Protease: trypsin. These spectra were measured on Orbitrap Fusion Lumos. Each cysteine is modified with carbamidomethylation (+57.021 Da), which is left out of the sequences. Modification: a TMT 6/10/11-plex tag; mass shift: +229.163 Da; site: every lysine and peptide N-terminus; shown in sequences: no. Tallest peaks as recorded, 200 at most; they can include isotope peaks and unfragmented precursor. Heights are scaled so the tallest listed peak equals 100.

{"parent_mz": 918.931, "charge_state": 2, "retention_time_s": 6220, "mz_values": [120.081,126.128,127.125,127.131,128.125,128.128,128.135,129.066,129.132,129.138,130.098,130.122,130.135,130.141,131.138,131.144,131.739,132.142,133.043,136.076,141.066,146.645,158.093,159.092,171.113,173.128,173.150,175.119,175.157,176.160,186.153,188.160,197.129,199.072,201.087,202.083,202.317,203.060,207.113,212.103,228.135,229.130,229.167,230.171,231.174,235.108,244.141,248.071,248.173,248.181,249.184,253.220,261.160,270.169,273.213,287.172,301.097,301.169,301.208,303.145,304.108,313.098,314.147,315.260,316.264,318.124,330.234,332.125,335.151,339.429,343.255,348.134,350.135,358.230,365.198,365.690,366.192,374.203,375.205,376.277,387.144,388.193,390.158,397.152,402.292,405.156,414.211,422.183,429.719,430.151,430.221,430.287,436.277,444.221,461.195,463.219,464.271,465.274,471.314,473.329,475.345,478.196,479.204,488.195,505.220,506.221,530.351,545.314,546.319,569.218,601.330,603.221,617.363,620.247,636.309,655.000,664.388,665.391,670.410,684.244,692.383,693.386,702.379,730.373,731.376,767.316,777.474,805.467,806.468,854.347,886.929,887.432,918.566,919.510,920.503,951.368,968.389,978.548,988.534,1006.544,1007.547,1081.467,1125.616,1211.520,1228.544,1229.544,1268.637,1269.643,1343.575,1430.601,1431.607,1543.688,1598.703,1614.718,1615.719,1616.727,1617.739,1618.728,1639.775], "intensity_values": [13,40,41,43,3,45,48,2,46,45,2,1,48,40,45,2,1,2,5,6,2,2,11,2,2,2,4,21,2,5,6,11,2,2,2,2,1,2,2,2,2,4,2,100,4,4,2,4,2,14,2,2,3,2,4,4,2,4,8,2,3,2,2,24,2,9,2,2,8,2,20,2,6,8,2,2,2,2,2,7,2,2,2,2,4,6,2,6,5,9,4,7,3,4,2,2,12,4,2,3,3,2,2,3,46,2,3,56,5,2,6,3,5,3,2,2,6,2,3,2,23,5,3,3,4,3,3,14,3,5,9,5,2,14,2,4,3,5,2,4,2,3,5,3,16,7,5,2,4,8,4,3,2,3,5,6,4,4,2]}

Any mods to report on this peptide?
Yes (oxidation on M10).

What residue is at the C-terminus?
Arginine [R].

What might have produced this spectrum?
- ISDFLNSFDM[Oxidation]SCR | 0.99

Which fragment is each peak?
| m/z | ion |
|---|---|
| 120.08 | immonium F |
| 126.13 | reporter ion |
| 127.13 | reporter ion |
| 127.13 | reporter ion |
| 128.13 | reporter ion |
| 128.13 | reporter ion |
| 128.14 | reporter ion |
| 129.13 | reporter ion |
| 129.14 | reporter ion |
| 130.14 | reporter ion |
| 130.14 | reporter ion |
| 131.14 | reporter ion |
| 131.14 | reporter ion |
| 132.14 | reporter ion isotope |
| 133.04 | immonium C(cam) |
| 158.09 | y1-NH3 |
| 175.12 | y1 |
| 230.17 | cleaved tag |
| 231.17 | cleaved tag isotope |
| 315.26 | a1 |
| 316.26 | a1 isotope |
| 318.12 | y2-NH3 |
| 332.13 | internal SDF-H2O |
| 335.15 | y2 |
| 343.26 | b1 |
| 350.14 | internal SDF |
| 375.21 | internal FLN |
| 402.29 | a2 |
| 405.16 | y3-NH3 |
| 422.18 | y3 |
| 430.29 | b2 |
| 463.22 | internal SDFL |
| 505.22 | y4-CH4SO |
| 506.22 | y4-CH4SO isotope |
| 545.31 | b3 |
| 546.32 | b3 isotope |
| 569.22 | y4 |
| 620.25 | y5-CH4SO |
| 664.39 | a4 |
| 665.39 | a4 isotope |
| 684.24 | y5 |
| 692.38 | b4 |
| 693.39 | b4 isotope |
| 767.32 | y6-CH4SO |
| 777.47 | a5 |
| 805.47 | b5 |
| 806.47 | b5 isotope |
| 854.35 | y7-CH4SO |
| 886.93 | p-CH4SO^2+ |
| 887.43 | p-CH4SO^2+ isotope |
| 968.39 | y8-CH4SO |
| 978.55 | a7 |
| 988.53 | b7-H2O |
| 1006.54 | b7 |
| 1007.55 | b7 isotope |
| 1228.54 | y10-CH4SO |
| 1229.54 | y10-CH4SO isotope |
| 1268.64 | b9 |
| 1269.64 | b9 isotope |
| 1343.58 | y11-CH4SO |
| 1430.60 | y12-CH4SO |
| 1431.61 | y12-CH4SO isotope |

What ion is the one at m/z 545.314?
It is b3 at m/z 545.314: the first 3 residues (ISD), charge 1+.

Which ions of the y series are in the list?
y1, y2, y3, y4 and y5.

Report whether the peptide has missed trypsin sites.
No missed cleavages.

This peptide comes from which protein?
Protein BRICK1 (Brk1, Q91VR8), residues 32 to 44.